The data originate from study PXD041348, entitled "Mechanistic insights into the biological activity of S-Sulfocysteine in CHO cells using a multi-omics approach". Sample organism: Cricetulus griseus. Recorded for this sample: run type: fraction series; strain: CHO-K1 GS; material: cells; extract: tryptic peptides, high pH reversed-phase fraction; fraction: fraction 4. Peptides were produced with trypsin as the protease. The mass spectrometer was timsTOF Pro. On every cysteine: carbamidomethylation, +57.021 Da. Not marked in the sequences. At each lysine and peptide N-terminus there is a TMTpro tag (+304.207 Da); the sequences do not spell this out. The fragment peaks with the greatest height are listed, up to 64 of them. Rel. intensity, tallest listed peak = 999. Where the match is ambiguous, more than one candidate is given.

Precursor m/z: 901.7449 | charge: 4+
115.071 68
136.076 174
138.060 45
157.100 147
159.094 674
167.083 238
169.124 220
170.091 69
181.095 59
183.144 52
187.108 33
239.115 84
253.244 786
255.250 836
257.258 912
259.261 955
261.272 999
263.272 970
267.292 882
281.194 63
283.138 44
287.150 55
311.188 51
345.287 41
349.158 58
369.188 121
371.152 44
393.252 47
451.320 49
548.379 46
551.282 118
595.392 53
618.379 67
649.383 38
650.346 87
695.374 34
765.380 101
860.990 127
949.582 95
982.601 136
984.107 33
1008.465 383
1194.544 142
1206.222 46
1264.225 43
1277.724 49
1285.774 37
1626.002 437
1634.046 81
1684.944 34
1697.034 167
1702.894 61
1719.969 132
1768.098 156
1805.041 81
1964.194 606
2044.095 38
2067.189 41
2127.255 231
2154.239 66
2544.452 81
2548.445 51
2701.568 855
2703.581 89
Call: MDVDQDWPSVYPVAAPFKPSAVPLPIR (confidence 0.90)
Modifications: only the fixed ones
Molecular formula: C156[13C]14H261N35[15N]4O44S
Mass error: +1.3 ppm
Observed mass: 3602.950 Da
Order taken from the database: M1-D2, Q5-D6, P8-V10, P12-V13, P16-K18, P19-V22, P23-R27
Interpreted peaks: 136.076 -> immonium Y; 159.094 -> immonium W; 551.282 -> b2; 595.392 -> y5; 650.346 -> b3; 765.380 -> b4; 949.582 -> y9; 982.601 -> y16^2; 1008.465 -> b6; 1194.544 -> b7; 1626.002 -> y12; 1697.034 -> y13; 1768.098 -> y14; 1964.194 -> y16; 2127.255 -> y17